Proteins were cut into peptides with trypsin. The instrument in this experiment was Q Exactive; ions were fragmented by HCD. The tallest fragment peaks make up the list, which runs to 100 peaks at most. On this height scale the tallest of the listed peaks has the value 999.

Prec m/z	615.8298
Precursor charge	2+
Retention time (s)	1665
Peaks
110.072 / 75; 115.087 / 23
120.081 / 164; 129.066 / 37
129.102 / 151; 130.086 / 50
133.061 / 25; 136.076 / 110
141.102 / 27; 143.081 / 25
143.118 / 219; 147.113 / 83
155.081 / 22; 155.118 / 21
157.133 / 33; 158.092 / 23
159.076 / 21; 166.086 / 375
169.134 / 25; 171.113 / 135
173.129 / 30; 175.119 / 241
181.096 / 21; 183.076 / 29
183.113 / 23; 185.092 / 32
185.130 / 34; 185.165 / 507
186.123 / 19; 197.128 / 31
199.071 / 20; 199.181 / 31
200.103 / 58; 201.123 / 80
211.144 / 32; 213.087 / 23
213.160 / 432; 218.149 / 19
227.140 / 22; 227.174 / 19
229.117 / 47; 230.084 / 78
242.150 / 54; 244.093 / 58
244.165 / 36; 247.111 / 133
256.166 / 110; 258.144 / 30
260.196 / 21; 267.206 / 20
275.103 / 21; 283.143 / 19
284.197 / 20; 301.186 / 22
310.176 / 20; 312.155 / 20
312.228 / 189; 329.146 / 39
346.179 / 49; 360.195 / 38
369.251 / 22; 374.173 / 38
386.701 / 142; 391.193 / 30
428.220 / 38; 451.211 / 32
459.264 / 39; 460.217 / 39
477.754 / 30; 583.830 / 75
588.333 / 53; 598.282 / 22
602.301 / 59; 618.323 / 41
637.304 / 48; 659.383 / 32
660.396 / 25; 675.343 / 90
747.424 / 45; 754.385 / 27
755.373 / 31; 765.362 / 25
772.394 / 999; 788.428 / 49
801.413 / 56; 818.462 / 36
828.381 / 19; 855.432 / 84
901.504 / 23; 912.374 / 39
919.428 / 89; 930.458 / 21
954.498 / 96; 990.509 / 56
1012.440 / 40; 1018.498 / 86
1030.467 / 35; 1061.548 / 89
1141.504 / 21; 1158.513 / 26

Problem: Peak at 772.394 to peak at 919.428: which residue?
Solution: The spacing of 147.034 matches methionine (M) with oxidation, whose residue mass is 147.035.

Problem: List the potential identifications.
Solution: IVVM[Oxidation]PGGGITDR, probability 0.99

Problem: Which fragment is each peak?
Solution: {"143.118": "int GI-CO", "155.081": "int PG", "158.092": "y1-NH3", "171.113": "int GI", "175.119": "y1", "185.165": "a2", "213.160": "b2", "247.111": "int VM[Oxidation]", "312.228": "b3", "346.179": "int VVM[Oxidation]", "386.701": "y8++", "391.193": "y3", "428.220": "y9-CH4SO++", "451.211": "y9-H2O++", "459.264": "b4", "460.217": "y9++", "583.830": "precursor-CH4SO++", "618.323": "y6", "675.343": "y7", "754.385": "y8-H2O", "755.373": "y8-NH3", "772.394": "y8", "855.432": "y9-CH4SO", "919.428": "y9", "954.498": "y10-CH4SO", "1018.498": "y10"}

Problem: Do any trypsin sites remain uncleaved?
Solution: No.